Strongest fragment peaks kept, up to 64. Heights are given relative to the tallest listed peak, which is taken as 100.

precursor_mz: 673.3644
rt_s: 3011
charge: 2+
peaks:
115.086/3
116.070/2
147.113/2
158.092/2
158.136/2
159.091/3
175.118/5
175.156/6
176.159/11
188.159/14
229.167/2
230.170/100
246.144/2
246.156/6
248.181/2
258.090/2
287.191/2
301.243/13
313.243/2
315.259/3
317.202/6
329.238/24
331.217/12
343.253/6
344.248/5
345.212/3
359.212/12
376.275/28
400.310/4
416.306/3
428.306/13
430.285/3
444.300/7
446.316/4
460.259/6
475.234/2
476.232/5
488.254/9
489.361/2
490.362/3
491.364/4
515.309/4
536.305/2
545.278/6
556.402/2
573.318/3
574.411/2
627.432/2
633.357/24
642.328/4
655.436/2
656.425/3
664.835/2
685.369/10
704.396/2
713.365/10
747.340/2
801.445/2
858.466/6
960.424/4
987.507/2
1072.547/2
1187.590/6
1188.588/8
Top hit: [+229.1629]-EEGPAPC[+57.0215]K[+229.1629]
Confidence in the match: confident, 99%
Modified residues: a TMT 6/10/11-plex tag on the N-terminus, carbamidomethylation on C7 and a TMT 6/10/11-plex tag on K8 | Precursor mass error: +2.2 ppm | Matched intensity: 52% | Backbone bonds with an ion: 7 of 7 | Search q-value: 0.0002 | Protein's organism: Homo sapiens | Order not shown by the fragments: none
Identified fragments: intact tag at 230.170, a1 at 331.217, b1 at 359.212, y1 at 376.275, a2 at 460.259, b2 at 488.254, y2 at 536.305, b3 at 545.278, y3 at 633.357, b4 at 642.328, a5 at 685.369, y4 at 704.396, b5 at 713.365, y5 at 801.445, y6 at 858.466, y7 at 987.507

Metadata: The sample was sourced from Homo sapiens. Digestion of the proteins employed trypsin. Instrument for these spectra: Q Exactive.